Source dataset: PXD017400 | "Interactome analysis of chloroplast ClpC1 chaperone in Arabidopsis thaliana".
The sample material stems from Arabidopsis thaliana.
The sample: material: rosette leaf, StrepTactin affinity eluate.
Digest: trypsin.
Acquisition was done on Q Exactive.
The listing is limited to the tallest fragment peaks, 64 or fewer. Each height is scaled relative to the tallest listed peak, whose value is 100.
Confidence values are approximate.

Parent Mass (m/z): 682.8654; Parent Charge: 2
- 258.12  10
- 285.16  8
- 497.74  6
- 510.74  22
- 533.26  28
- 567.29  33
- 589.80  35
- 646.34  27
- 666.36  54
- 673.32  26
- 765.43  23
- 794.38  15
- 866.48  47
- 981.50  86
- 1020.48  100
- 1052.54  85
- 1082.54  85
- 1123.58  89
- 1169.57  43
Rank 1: AAVAADTVVGYTAR
Posterior probability: 99%
PTMs: none
Formula: C59H97N17O20
Calculated monoisotopic mass: 1363.7096 Da
Precursor error: +4.9 ppm
Share of listed intensity explained: 51%
Bonds covered: 7 of 13
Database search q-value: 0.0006
Measured neutral mass: 1363.716 Da
Stretches of unproven order: A1-V3, G10-R14
Peak labels: {"567.29": "y5", "666.36": "y6", "765.43": "y7", "866.48": "y8", "981.50": "y9", "1052.54": "y10", "1123.58": "y11"}